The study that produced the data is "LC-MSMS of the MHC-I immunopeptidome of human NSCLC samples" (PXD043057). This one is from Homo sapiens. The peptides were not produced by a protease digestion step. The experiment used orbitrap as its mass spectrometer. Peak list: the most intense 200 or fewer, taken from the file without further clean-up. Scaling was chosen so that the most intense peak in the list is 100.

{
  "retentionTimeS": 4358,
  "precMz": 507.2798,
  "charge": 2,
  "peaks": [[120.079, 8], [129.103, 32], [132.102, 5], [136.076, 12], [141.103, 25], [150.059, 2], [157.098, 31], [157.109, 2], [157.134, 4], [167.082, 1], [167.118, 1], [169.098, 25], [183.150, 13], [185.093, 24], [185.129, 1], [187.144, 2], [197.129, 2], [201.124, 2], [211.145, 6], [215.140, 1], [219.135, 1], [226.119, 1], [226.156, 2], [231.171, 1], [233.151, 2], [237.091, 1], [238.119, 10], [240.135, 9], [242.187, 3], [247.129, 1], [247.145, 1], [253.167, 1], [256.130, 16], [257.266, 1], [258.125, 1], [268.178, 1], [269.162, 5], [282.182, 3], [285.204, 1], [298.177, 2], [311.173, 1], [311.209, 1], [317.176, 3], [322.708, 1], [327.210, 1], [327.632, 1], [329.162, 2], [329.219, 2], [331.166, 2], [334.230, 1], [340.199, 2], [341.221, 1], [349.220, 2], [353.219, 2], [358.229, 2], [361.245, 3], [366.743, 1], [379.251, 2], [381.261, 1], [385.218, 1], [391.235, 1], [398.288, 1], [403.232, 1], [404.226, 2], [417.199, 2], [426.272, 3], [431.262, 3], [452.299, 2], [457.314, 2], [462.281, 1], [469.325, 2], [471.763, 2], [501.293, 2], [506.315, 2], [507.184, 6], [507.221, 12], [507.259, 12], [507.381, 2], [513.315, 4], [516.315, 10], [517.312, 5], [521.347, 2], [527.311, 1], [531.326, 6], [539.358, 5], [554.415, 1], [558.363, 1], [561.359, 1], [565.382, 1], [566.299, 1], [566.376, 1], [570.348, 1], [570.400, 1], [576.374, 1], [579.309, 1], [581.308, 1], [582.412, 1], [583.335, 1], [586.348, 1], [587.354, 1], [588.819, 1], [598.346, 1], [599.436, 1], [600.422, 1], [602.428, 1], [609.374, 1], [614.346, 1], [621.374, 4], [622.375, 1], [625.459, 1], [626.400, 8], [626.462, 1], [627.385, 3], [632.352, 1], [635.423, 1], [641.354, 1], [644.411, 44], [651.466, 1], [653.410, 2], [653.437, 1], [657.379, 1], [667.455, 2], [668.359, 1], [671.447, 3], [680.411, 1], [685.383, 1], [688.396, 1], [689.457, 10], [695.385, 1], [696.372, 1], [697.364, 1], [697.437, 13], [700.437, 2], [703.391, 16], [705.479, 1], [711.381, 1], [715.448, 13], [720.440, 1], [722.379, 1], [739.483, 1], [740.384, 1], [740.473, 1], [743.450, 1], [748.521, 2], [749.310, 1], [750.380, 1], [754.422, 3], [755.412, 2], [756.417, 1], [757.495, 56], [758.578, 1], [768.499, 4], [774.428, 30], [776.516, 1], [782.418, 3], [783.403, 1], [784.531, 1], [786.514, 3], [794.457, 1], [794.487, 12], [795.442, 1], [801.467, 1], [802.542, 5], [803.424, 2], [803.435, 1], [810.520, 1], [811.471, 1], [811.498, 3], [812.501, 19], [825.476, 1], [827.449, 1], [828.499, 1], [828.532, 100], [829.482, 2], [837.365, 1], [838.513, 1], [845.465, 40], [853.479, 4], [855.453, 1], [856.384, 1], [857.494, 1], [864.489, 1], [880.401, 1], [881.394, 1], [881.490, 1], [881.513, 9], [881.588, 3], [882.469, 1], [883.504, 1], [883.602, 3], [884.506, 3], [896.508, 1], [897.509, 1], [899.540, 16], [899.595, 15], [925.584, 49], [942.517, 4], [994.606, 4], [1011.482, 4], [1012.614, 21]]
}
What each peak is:
845.465 y8
774.428 y7
141.103 a2
169.098 b2
703.391 y6
240.135 b3
517.312 y5
942.517 y9
471.763 y9 2+
404.226 y4
311.173 b4
685.383 y6-H2O
827.449 y8-H2O
Proposed peptide: APAAWLRSAA (secure, 99%)
Modifications: none
Formula: C46H72N14O12
Precursor error: -0.4 ppm
Matched intensity: 16%
Backbone bonds with an ion: 6 of 9
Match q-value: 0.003
Source protein: Stromelysin-3 (MMP11, P24347)
Protein positions: 2-11
Probably co-isolated: SPALKRLDL/2 at m/z 506.81, with y1 132.102, b2 185.093, y2 247.129, b3 256.130, y4 516.315, y5 644.411, b6 653.410, y6 757.495, y7 828.532, y8 925.584